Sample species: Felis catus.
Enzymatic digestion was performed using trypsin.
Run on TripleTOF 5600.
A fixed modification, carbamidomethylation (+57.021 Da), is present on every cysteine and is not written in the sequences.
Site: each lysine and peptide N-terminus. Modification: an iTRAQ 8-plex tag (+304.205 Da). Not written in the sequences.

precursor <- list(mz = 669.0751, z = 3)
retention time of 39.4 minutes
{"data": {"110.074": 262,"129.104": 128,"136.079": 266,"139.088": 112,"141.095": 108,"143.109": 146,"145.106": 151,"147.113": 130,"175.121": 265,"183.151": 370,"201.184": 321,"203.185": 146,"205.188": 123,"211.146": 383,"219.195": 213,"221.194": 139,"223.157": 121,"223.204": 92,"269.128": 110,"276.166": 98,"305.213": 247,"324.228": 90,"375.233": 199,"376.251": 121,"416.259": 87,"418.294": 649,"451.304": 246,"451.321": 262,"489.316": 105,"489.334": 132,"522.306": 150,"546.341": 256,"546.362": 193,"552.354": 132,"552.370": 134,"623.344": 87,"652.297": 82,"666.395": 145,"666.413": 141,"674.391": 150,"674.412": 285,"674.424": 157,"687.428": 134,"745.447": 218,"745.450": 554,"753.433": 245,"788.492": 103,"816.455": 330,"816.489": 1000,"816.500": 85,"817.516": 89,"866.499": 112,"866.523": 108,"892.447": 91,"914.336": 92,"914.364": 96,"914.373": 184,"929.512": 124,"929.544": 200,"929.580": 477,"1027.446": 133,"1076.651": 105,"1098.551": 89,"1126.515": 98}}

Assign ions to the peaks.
{"tag ion": 305.21, "internal-LPL": 324.23, "b1+": 418.29, "y1+": 451.32, "b2+": 546.36, "y2+": 552.37, "y3+": 666.41, "b3+": 674.41, "b4+": 745.45, "y4+": 753.43, "a5+": 788.49, "b5+": 816.49, "y5+": 866.52, "b6+": 929.58, "y7+": 1076.65}

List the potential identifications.
LQQAALPLLSNTK
ID confidence: almost certain, 99%
Lower-ranked matches: none found